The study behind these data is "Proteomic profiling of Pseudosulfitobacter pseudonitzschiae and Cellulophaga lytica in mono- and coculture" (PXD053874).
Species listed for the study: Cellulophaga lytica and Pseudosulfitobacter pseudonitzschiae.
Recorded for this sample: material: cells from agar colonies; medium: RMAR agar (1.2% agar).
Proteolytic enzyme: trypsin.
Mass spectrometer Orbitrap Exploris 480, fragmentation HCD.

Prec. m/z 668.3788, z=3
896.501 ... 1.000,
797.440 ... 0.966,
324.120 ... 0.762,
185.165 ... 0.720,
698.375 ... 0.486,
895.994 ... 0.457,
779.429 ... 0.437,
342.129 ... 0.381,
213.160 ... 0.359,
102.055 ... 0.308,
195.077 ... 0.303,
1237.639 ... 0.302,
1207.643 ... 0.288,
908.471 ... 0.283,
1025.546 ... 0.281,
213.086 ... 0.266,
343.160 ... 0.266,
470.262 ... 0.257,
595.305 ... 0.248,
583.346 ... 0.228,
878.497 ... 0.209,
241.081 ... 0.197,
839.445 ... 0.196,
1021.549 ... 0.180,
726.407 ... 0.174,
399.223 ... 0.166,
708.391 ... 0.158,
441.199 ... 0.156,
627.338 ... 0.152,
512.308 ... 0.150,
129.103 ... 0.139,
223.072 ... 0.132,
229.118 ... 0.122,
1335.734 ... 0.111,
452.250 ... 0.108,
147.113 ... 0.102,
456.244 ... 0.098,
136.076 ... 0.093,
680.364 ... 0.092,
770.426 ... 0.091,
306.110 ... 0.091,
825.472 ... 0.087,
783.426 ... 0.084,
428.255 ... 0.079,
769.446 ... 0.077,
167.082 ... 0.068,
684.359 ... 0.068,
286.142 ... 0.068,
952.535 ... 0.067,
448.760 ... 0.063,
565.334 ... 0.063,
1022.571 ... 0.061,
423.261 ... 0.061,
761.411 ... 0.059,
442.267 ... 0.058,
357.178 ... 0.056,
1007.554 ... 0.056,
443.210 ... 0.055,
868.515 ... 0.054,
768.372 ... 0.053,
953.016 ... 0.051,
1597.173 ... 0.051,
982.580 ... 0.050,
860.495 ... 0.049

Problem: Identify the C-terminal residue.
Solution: K = lysine.

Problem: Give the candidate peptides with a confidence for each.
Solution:
* VILNDIKWIEALGDYIK	confident

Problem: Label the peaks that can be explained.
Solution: 102.055: immonium E; 129.103: y1-H2O; 136.076: immonium Y; 147.113: y1; 185.165: a2; 213.160: b2; 286.142: int LGD; 343.160: int LND; 357.178: int ALGD; 423.261: y3; 456.244: int ILND; 595.305: y5; 708.391: y6; 761.411: y7-H2O; 779.429: y7; 839.445: y14++; 895.994: y15++; 908.471: y8; 952.535: y16++; 982.580: b8; 1021.549: y9; 1207.643: y10; 1335.734: y11

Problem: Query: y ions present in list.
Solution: y1, y3, y5, y6, y7, y8, y9, y10, y11, y14, y15 and y16.

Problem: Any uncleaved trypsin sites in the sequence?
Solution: 1: after K7.

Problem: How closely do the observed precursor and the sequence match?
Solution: Theory gives m/z 668.3786; the error is then +0.3 ppm.

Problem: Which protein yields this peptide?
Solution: Two component transcriptional regulator, LytTR family (Celly_0312, F0RHN8, Cellulophaga lytica), residues 142 to 158.